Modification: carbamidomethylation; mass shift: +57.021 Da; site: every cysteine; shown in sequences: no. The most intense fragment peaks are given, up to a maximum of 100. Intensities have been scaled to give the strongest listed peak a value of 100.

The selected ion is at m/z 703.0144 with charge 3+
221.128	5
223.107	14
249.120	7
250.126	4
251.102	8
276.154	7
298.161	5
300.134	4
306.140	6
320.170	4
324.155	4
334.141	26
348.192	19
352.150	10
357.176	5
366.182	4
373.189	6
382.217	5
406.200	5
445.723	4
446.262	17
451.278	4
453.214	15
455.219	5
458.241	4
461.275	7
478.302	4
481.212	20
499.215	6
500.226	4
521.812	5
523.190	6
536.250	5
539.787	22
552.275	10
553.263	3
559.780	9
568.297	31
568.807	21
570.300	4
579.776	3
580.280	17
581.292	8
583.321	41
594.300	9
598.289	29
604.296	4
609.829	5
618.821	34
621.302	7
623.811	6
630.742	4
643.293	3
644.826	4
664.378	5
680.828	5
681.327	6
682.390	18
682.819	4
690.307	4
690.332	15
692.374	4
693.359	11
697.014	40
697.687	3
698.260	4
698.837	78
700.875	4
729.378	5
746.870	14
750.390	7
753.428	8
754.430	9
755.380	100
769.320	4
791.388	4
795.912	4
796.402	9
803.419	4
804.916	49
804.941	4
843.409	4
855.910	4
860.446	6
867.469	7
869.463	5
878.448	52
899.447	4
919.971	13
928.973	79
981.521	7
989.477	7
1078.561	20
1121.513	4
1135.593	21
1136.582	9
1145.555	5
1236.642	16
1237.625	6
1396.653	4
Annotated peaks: 223.11: a2 | 251.10: b2 | 276.15: y2 | 324.16: a3 | 334.14: b3-18 | 348.19: TFV internal | 352.15: b3 | 373.19: VLC internal | 446.26: y4 | 461.28: TFVL internal | 481.21: b4-18 | 499.22: b4 | 539.79: y10^2 | 559.78: y11-17^2 | 568.30: y11^2 | 580.28: b5-18 | 583.32: y5 | 598.29: b5 | 618.82: y12^2 | 664.38: y6-18 | 682.39: y6 | 690.33: y13-17^2 | 693.36: b6-18 | 697.01: precursor-18^3 | 698.84: y13^2 | 746.87: y14-17^2 | 753.43: y7 | 755.38: y14^2 | 795.91: y15-18^2 | 796.40: y15-17^2 | 804.92: y15^2 | 867.47: y8 | 878.45: y16^2 | 919.97: y17-18^2 | 928.97: y17^2 | 981.52: y9 | 1078.56: y10 | 1135.59: y11 | 1236.64: y12 | 1396.65: y13
Shortlist:
1. SYTFVLCTGPNNAVHGLEK [99%]
Molecular formula: C93H143N25O29S | Calculated mass: 2106.0204 Da | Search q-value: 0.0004 | Precursor neutral mass: 2106.021 Da | Order not fixed by the main ion series: S1-Y2, G16-L17, E18-K19

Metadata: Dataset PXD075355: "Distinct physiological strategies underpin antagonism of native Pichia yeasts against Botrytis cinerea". Organisms in this study: Pichia kudriavzevii and Pichia kluyveri. Experimental condition: material: cells from culture; treatment: mono-culture. Digestion was done with trypsin. The instrument used was timsTOF Pro.